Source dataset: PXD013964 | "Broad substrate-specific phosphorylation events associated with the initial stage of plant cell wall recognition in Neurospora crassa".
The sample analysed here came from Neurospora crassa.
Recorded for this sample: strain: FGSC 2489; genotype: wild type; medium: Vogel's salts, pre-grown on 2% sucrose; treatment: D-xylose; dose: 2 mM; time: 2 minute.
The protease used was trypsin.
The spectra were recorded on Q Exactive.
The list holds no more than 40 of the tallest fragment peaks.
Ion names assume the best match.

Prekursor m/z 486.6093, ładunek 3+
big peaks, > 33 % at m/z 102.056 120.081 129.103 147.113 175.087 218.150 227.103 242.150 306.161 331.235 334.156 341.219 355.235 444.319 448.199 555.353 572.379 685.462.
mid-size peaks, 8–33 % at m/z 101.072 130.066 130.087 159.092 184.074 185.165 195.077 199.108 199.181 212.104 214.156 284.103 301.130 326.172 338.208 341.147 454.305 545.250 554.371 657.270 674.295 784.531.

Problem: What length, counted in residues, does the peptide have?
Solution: Number of residues: 12.

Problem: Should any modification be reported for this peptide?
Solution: No modifications to list.

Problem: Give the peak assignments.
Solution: 242.15 [internal IQ] | 334.16 [b2] | 120.08 [imm F] | 218.15 [y2] | 355.24 [internal IQL] | 448.20 [b3] | 102.06 [imm E] | 129.10 [y1-H2O] | 147.11 [y1] | 685.46 [y6] | 227.10 [internal PE] | 444.32 [y4] | 555.35 [y5-NH3] | 306.16 [a2] | 572.38 [y5] | 331.24 [y3] | 341.22 [internal VIQ] | 212.10 [internal NP] | 301.13 [internal WN] | 341.15 [internal NPE] | 130.09 [y1-NH3] | 326.17 [internal PEV] | 784.53 [y7] | 199.11 [internal PE-CO] | 214.16 [internal IQ-CO] | 101.07 [imm Q] | 545.25 [b4] | 159.09 [imm W] | 454.31 [internal VIQL] | 657.27 [b5-NH3] | 674.30 [b5]

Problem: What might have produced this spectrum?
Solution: FWNPEVIQLIAK
Est. probability: 0.99

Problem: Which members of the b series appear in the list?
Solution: b2, b3, b4 and b5.

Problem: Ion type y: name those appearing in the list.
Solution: y1, y2, y3, y4, y5, y6 and y7.

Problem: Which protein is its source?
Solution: Phosphoglucomutase (NCU10058, Q7SCJ9), residues 62 to 73.